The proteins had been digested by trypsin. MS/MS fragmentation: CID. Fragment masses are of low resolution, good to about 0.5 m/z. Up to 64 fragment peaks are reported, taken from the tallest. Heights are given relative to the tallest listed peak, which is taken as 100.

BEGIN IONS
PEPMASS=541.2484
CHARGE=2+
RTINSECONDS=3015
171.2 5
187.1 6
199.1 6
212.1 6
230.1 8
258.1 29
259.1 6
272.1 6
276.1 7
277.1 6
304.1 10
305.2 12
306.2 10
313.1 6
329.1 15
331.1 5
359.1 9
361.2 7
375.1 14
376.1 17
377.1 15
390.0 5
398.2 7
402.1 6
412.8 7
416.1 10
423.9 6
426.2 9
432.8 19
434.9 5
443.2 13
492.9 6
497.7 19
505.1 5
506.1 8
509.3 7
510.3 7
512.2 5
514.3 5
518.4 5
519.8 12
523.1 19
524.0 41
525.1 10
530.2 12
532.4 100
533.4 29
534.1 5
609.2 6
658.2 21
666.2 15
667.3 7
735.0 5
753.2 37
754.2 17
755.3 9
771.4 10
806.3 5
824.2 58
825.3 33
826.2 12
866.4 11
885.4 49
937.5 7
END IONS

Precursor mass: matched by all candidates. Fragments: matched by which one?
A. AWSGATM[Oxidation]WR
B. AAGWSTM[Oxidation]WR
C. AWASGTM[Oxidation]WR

C, AWASGTM[Oxidation]WR.

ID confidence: 0.99
Annotated peaks:
ion	m/z
a(2)	230.1
b(2)	258.1
y(4) 2+	305.2
b(3)	329.1
y(2)	361.2
b(4)-H2O	398.2
b(4)	416.1
precursor-H2O 2+	532.4
y(4)	609.2
y(5)	666.2
y(5) isotope	667.3
y(6)	753.2
y(6) isotope	754.2
y(7)-H2O	806.3
y(7)	824.2
y(7) isotope	825.3